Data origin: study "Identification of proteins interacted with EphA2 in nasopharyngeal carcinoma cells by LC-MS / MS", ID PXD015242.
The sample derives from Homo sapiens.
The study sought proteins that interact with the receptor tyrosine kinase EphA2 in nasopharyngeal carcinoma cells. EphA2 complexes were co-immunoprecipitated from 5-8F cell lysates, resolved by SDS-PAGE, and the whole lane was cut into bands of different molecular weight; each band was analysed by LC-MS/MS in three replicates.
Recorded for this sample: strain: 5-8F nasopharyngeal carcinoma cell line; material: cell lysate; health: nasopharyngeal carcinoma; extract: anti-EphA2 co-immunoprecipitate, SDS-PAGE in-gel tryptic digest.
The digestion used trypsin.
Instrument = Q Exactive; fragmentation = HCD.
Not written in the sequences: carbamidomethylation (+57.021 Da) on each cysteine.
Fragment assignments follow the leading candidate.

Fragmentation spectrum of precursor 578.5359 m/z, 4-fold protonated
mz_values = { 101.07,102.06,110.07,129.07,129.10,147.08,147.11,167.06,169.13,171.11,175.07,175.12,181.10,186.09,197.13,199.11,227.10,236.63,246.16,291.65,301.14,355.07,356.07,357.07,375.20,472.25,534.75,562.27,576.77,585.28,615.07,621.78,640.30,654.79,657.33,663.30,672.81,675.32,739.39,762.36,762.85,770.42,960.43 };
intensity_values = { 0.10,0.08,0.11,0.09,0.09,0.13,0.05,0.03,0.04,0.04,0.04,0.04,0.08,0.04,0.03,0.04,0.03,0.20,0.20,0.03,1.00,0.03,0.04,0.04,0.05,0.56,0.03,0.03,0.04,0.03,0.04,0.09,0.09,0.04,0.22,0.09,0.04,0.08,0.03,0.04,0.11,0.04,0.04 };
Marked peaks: Q immonium (101.07); E immonium (102.06); H immonium (110.07); a2 (147.08); PV-CO internal (169.13); LG internal (171.11); b2 (175.07); y1 (175.12); TP-H2O internal (181.10); GQ internal (186.09); PV internal (197.13); TP internal (199.11); PE internal (227.10); y4²⁺ (236.63); y2 (246.16); y5-H2O²⁺ (291.65); y3 (375.20); y4 (472.25); b12²⁺ (621.78); y6-NH3 (640.30); y6 (657.33); b13-H2O²⁺ (663.30); b15-H2O²⁺ (762.36); y7 (770.42); b9 (960.43)
Proposed sequence: SSPVNNHHSPGQTPTLGQPEAR (90%)
Chemical formula: C96H151N33O34 | Intensity explained: 57% | Bonds covered: 9 of 21 | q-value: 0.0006